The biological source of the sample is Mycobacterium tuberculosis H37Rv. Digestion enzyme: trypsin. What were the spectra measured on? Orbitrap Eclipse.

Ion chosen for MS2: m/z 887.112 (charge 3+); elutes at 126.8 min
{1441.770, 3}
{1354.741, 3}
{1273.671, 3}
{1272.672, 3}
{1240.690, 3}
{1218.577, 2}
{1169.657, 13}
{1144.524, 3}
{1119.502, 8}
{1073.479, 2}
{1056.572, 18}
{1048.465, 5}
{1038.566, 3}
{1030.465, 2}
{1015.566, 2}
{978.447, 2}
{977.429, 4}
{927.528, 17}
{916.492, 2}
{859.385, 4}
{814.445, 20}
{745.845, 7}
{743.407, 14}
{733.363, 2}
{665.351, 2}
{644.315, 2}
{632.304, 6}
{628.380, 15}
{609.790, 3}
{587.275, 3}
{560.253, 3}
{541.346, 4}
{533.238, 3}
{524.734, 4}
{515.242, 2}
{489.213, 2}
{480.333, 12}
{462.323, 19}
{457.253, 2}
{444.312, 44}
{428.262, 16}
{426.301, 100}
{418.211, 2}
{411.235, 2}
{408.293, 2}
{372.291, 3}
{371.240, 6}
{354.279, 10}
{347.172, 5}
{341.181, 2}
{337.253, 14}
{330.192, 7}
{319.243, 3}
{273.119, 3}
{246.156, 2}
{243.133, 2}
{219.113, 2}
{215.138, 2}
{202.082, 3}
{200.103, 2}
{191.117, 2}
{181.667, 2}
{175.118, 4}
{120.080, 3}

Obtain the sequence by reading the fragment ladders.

With m/z 887.112 and charge 3+, the precursor has a neutral mass of 2658.314 Da.

With water plus a proton (19.018) as the starting point, the y ladder from the C-terminus reads:
y1 175.118: +156.100 = R
y3 371.240: +196.122 = perhaps P + V (order unknown)
y4 428.262: +57.022 = G
y5 541.346: +113.084 = L/I
y6 628.380: +87.034 = S
y7 743.407: +115.027 = D
y8 814.445: +71.038 = A
y9 927.528: +113.083 = L/I
y10 1056.572: +129.044 = E
y11 1169.657: +113.085 = L/I
y12 1240.690: +71.033 = A
y13 1354.741: +114.051 = N
y14 1441.770: +87.029 = S
Subtracting the last y ion from MH+: 1217.55 = an unassigned stretch

Stepping through the b ions from the N-terminus, beginning from a proton (1.007):
b2 219.113: +218.106 = perhaps A + F (order unknown)
b3 347.172: +128.059 = Q
b4 418.211: +71.039 = A
b5 533.238: +115.027 = D
b6 632.304: +99.066 = V
b7 733.363: +101.059 = T
b9 977.429: +244.066 = perhaps D + E (order unknown)
b10 1048.465: +71.036 = A
b11 1119.502: +71.037 = A
b12 1218.577: +99.075 = V

From these steps alone: [218.106 Da]QADVT[244.066 Da]AAVSNALELADSLG[196.122 Da]R. Any L could be I.

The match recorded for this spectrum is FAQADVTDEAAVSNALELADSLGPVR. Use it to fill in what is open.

218.106 = FA (calculated 218.106)
244.066 = DE (calculated 244.070)
196.122 = PV (calculated 196.121)
Total: 2658.314 Da calculated, 2658.314 Da from the precursor.

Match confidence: 99%
Peak annotations:
120.08 → immonium F
175.12 → y1
191.12 → a2
200.10 → internal AQ
202.08 → internal SN
215.14 → internal LE-28
219.11 → b2
243.13 → internal LE
273.12 → internal SNA
347.17 → b3
371.24 → y3
411.24 → y4-17
418.21 → b4
428.26 → y4
533.24 → b5
541.35 → y5
628.38 → y6
632.30 → b6
733.36 → b7
743.41 → y7
814.45 → y8
927.53 → y9
977.43 → b9
1030.47 → b10-18
1038.57 → y10-18
1048.47 → b10
1056.57 → y10
1119.50 → b11
1169.66 → y11
1218.58 → b12
1240.69 → y12
1354.74 → y13
1441.77 → y14